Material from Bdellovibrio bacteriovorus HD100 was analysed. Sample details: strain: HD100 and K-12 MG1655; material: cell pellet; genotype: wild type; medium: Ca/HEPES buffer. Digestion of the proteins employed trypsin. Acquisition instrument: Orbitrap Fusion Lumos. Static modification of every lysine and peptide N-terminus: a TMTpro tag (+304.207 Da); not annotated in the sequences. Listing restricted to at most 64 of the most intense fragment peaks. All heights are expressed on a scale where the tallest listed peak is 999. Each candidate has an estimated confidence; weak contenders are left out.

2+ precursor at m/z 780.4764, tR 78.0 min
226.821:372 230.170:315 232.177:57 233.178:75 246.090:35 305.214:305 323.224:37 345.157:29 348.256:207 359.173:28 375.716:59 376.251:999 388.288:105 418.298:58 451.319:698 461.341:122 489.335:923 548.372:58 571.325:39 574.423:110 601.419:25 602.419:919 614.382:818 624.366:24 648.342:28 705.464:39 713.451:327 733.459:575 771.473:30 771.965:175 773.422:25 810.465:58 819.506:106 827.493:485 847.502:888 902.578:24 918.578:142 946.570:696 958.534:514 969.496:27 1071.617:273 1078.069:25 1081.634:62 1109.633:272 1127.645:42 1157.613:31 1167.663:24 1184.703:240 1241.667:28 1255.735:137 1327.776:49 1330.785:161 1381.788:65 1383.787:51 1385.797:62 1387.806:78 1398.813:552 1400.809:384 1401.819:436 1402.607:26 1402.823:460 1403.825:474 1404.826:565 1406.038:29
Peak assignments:
y1: 451.319
y2: 614.382
y3: 713.451
y4: 827.493
y5: 958.534
y6: 1071.617
y7: 1184.703
b1: 376.251
b2: 489.335
b3: 602.419
b4: 733.459
b5: 847.502
b6: 946.570
b7: 1109.633
y4-NH3: 810.465
a1: 348.256
a2: 461.341
a3: 574.423
a4: 705.464
a5: 819.506
a6: 918.578
a7: 1081.634
prec-H2O++: 771.473
prec-NH3++: 771.965
int(MN): 246.090
int(MNV): 345.157
int(LMN): 359.173
cleaved tag: 305.214
Peptide: ALLMNVYK
ID confidence: leaning
Competing matches: AILMNVYK - doubtful